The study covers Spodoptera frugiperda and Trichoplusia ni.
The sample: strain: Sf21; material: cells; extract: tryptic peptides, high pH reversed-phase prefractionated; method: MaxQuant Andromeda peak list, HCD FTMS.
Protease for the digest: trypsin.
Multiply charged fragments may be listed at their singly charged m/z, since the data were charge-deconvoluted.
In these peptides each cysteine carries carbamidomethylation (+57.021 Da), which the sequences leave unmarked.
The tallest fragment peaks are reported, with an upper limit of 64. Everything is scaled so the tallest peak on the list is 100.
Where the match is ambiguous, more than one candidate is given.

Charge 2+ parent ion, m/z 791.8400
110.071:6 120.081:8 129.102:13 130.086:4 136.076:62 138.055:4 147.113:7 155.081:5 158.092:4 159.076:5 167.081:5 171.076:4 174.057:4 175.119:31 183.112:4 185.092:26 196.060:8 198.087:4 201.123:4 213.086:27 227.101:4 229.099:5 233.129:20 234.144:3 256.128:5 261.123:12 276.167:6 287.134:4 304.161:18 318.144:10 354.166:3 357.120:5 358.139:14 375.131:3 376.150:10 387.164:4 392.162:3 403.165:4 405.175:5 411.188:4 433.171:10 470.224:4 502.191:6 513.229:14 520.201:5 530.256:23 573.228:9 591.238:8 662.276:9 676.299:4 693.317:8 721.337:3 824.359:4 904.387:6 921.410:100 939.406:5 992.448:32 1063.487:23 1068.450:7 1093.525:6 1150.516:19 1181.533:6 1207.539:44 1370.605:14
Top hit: DPYGSAAPMYPEER (prob. 0.90)
Modifications: none | Formula: C69H99N17O24S | Calculated monoisotopic mass: 1581.6770 Da | Mass error: -7.3 ppm | Explained intensity: 79% | Protein: RNA-binding protein 4.1 isoform X1 (LOC118275408, A0A2H1V535) | Protein's organism: Spodoptera frugiperda | Observed mass: 1581.665 Da | Residues whose order the peaks leave open: D1-P2, P11-E12
Peaks accounted for: 175.119 = y1 +R; 304.161 = y2 +E; 530.256 = y4 +PE; 693.317 = y5 +Y; 824.359 = y6 +M; 921.410 = y7 +P; 992.448 = y8 +A; 1063.487 = y9 +A; 1150.516 = y10 +S; 1207.539 = y11 +G; 1370.605 = y12 +Y; 213.086 = b2 +DP; 376.150 = b3 +Y; 433.171 = b4 +G; 520.201 = b5 +S; 591.238 = b6 +A; 662.276 = b7 +A; 158.092 = y1-NH3; 287.134 = y2-NH3; 513.229 = y4-NH3; 904.387 = y7-NH3; 358.139 = b3-H2O; 502.191 = b5-H2O; 573.228 = b6-H2O; 185.092 = a2; 405.175 = a4; 159.076 = internal-SA; 227.101 = internal-PE; 229.099 = internal-PM; 233.129 = internal-PY-CO; 261.123 = internal-PY; 318.144 = internal-PYG; 392.162 = internal-PMY; 136.076 = imm(Y)